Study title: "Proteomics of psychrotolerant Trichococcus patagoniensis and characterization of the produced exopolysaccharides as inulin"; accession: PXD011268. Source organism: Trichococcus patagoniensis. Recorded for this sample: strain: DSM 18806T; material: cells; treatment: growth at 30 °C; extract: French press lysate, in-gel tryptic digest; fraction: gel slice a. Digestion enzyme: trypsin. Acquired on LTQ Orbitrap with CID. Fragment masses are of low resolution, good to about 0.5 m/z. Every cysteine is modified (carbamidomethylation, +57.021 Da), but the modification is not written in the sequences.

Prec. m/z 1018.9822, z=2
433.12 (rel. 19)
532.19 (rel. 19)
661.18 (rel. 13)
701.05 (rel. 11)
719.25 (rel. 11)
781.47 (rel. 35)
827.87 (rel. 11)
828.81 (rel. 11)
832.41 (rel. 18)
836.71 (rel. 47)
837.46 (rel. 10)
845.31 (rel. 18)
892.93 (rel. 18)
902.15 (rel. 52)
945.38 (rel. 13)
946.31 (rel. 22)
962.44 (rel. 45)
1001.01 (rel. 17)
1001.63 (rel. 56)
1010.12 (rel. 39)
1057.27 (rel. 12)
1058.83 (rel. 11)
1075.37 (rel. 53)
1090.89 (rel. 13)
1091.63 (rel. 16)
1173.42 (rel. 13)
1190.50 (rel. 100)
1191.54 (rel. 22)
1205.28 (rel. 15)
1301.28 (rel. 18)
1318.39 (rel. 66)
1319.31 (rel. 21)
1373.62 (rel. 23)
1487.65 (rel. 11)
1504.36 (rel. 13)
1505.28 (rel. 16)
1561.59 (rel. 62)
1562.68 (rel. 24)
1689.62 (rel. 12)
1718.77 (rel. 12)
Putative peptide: SFLQGWKDENGNEVNSGR - 99%
Theoretical neutral mass: 2035.9348 Da | Error: +7.4 ppm | Taxon: Trichococcus patagoniensis | Neutral mass: 2035.950 Da
Ion assignments: 433.12 (y4); 532.19 (y5); 661.18 (y6); 719.25 (b6); 781.47 (y14^2); 832.41 (y8); 845.31 (y15^2); 892.93 (y16-H2O^2); 902.15 (y16^2); 945.38 (b8-NH3); 946.31 (y9); 962.44 (b8); 1010.12 (parent-H2O^2); 1057.27 (y10-H2O); 1075.37 (y10); 1091.63 (b9); 1173.42 (y11-NH3); 1190.50 (y11); 1191.54 (y11 isotope); 1205.28 (b10); 1318.39 (y12); 1319.31 (y12 isotope); 1487.65 (b13-H2O or y13-NH3); 1504.36 (y13); 1561.59 (y14); 1562.68 (y14 isotope); 1689.62 (y15); 1718.77 (b15)